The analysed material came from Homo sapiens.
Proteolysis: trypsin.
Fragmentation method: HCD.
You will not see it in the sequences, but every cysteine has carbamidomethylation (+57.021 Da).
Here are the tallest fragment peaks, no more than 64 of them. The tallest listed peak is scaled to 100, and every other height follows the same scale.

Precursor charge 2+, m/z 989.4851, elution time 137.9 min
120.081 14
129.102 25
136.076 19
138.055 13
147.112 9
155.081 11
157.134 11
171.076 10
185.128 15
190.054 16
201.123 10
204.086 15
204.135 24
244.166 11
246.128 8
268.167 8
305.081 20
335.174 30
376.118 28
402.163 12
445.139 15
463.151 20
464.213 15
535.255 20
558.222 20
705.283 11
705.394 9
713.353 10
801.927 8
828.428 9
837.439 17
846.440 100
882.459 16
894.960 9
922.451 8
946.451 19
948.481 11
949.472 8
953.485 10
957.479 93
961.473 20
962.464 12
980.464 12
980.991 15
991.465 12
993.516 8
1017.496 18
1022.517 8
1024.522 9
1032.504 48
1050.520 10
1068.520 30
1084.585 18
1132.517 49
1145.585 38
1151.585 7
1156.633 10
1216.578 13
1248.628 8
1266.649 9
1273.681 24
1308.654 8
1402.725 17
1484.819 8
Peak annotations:
y1-H2O: 129.10
y1: 147.11
int IA-CO: 157.13
int IA: 185.13
b1: 190.05
int SL: 201.12
y2: 204.14
b2: 305.08
y3: 335.17
b3: 376.12
b4-H2O: 445.14
b4: 463.15
y4: 464.21
y5: 535.26
b5-H2O: 558.22
b6: 705.28
b13-H2O++: 713.35
y15++: 801.93
y8-H2O: 828.43
y16++: 837.44
y8: 846.44
b8-CH4SO: 882.46
y17++: 894.96
b8: 946.45
prec-CH4SO++: 957.48
y9: 961.47
prec-H2O++: 980.46
b9: 1017.50
y10: 1032.50
b10-CH4SO: 1068.52
b10: 1132.52
y11: 1145.59
y12: 1273.68
y13: 1402.73
Plausible peptides:
  [Acetyl]-M[Oxidation]DASLEKIADPTLAEMGK | 0.99
Elemental formula: C83H140N20O31S2
Mass error: +6.1 ppm
Matched intensity: 72%
Precursor neutral mass: 1976.956 Da
Residues whose order the peaks leave open: P11-L13